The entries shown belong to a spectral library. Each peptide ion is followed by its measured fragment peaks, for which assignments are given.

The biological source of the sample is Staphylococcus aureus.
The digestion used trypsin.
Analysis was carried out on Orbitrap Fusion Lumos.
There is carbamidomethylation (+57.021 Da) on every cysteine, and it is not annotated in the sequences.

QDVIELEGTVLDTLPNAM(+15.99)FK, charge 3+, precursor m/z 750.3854
{120.081, 7} <imm F>;
{191.086, 8};
{201.124, 20};
{219.081, 19};
{229.119, 11};
{243.135, 8};
{244.094, 7} <b2>;
{312.156, 11};
{332.166, 24};
{343.163, 21} <b3>;
{403.204, 10};
{456.249, 9} <b4>;
{474.244, 7};
{484.239, 8};
{567.275, 9} <b5-H2O>;
{585.297, 11} <b5>;
{602.353, 8};
{659.355, 66} <y6-CH4SO>;
{673.393, 11};
{698.372, 10} <b6>;
{723.354, 100} <y6>;
{772.437, 10} <y7-CH4SO>;
{802.435, 16};
{827.424, 10} <b7>;
{836.437, 7} <y7>;
{873.482, 7} <y8-CH4SO>;
{915.520, 36};
{937.491, 11} <y8>;
{967.479, 30} <b9-H2O>;
{988.515, 22} <y9-CH4SO>;
{1028.605, 26};
{1034.528, 7};
{1052.513, 22} <y9>;
{1066.533, 9};
{1099.646, 40};
{1101.593, 9} <y10-CH4SO>;
{1165.597, 19} <y10>;
{1170.679, 55};
{1283.763, 18};
{1478.676, 12}
Chance of being right: 99%

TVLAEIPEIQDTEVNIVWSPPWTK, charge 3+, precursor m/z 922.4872
{173.127, 10} <a2>;
{201.123, 13} <b2>;
{227.102, 9} <internal PE>;
{235.107, 12};
{263.102, 8};
{314.170, 15} <internal LAE>;
{314.208, 11} <b3>;
{340.186, 6} <internal EIP>;
{385.244, 6} <b4>;
{408.223, 6};
{446.163, 5};
{468.244, 6} <internal PEIQ>;
{496.277, 17} <b5-H2O>;
{500.250, 7};
{514.286, 22} <b5>;
{531.294, 10} <y4>;
{583.273, 8} <internal PEIQD>;
{609.361, 6} <b6-H2O>;
{610.340, 10} <y5-H2O>;
{622.353, 10};
{627.371, 7} <b6>;
{628.346, 100} <y5>;
{715.377, 32} <y6>;
{795.353, 5};
{813.370, 9};
{901.455, 32} <y7>;
{912.440, 5};
{1000.522, 39} <y8>;
{1026.483, 12};
{1073.551, 5};
{1084.566, 6};
{1113.615, 7} <y9>;
{1139.558, 17};
{1227.648, 9} <y10>;
{1238.623, 6};
{1529.776, 7};
{1545.765, 5};
{1546.769, 29};
{2151.122, 12};
{2169.124, 55}
Chance of being right: 99%